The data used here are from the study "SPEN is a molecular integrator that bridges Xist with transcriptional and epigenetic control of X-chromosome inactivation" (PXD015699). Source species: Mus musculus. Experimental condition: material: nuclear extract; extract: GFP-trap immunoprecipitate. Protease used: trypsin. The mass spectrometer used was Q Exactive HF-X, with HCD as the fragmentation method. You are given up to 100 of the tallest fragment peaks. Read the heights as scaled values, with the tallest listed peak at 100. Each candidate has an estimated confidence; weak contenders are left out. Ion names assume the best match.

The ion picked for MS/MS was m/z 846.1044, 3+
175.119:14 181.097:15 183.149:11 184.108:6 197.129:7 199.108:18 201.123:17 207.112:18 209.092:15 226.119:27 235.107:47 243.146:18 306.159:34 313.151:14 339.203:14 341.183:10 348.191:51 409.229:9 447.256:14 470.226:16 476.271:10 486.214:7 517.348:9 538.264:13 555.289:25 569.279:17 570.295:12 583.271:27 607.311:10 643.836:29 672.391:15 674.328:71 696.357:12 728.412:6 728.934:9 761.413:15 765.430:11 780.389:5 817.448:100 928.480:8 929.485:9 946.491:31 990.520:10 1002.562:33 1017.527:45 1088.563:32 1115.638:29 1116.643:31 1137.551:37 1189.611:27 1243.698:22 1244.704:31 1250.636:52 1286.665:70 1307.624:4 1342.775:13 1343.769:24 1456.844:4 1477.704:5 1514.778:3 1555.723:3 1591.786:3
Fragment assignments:
181.097 int. PT-H2O
199.108 int. PT
201.123 int. VT
226.119 b2-NH3
243.146 b2
313.151 int. PSQ
339.203 int. QPL
341.183 int. PTAA
409.229 y7^2
470.226 int. PTAAE
476.271 y4
538.264 b5-NH3
555.289 b5
569.279 b10^2
570.295 int. PLMEV
583.271 int. PLQED
607.311 y5
643.836 y12^2
696.357 int. PLQEDL
765.430 b7
817.448 y7
928.480 y8-H2O
929.485 y8-H2O M+1
946.491 y8
1017.527 y9
1088.563 y10
1137.551 b10
1189.611 y11
1250.636 b11
1286.665 y12
1514.778 y14
Peptide: NKPSQPLQEDLPTAAEPLMEVTK (almost certain, 99%)
Mods: none; Monoisotopic mass: 2535.2891 Da; Precursor mass error: +0.9 ppm; From protein: PHD finger protein 3 (Phf3, B2RQG2); Protein positions: 1389-1411
Another precursor seems to contribute: AYIVQLQIEDLTRK [z=2] - b2 235.107, b3 348.191, y4 517.348, y6 761.413, y8 1002.562, y9 1115.638, y10 1243.698, y11 1342.775